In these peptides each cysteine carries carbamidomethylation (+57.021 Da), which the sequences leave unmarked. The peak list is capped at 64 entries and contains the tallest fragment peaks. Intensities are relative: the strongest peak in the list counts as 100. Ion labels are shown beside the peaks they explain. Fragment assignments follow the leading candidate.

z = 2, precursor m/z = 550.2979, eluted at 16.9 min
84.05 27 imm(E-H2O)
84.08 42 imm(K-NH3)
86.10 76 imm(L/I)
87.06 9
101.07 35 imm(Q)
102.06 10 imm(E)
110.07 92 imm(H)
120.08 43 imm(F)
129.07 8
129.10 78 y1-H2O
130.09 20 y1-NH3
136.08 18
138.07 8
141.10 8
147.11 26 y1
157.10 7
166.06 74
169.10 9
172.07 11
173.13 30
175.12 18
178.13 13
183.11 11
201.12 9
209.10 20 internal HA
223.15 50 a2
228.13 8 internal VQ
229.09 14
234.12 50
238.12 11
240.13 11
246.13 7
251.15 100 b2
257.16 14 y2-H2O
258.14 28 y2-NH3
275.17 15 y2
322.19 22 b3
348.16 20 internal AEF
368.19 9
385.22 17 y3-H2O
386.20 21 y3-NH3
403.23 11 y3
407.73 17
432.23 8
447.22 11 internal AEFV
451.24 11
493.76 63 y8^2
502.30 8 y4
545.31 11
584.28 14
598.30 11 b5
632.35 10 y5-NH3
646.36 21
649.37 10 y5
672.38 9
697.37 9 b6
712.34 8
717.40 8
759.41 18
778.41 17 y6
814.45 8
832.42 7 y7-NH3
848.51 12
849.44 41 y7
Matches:
1. IHAEFVQQK 0.99
Modifications: none | Calculated monoisotopic mass: 1098.5822 Da | Organism: Homo sapiens | Precursor neutral mass: 1098.581 Da | Stretches of unproven order: none

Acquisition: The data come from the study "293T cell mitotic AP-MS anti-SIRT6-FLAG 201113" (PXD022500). The sample comes from Homo sapiens. Experimental condition: strain: HEK293T; material: cells; treatment: paclitaxel (mitotic arrest); time: mitosis; medium: DMEM with 10% fetal bovine serum; extract: anti-FLAG immunoprecipitation, in-gel digest. The proteins underwent trypsin digestion. Instrument: Q Exactive HF, HCD.